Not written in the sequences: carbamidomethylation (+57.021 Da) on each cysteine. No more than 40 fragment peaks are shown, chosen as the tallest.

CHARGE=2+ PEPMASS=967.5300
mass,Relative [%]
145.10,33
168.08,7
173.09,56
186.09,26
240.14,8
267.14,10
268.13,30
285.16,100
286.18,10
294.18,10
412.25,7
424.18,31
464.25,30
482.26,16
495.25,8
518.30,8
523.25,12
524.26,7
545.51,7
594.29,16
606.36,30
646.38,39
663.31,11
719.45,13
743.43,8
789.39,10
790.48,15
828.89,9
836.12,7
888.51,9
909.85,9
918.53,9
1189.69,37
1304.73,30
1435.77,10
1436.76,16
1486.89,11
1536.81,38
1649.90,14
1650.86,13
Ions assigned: y2 +FK at 294.18 | y5 +AQI at 606.36 | y6 +L at 719.45 | y7 +A at 790.48 | y11 at 1189.69 | y12 +D at 1304.73 | y13 +M at 1435.77 | y14 +T at 1536.81 | y15 +I at 1649.90 | b2 +QG at 186.09 | b3 +V at 285.16 | y4-NH3 at 518.30 | b2-H2O at 168.08 | b3-H2O at 267.14 | b3-NH3 at 268.13 | b5-NH3 at 482.26
Top candidate: QGVITMDGTLQALAQIFK
Estimated confidence: near certain
Calculated mass: 1933.0343 Da
Share of listed intensity explained: 51%
Backbone bonds with an ion: 10 of 17
Source protein: Tubulin-specific chaperone D (TBCD, Q9BTW9)
Organism: Homo sapiens
Neutral mass: 1933.045 Da

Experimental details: Derived from Homo sapiens. The peptide ions were fragmented by HCD.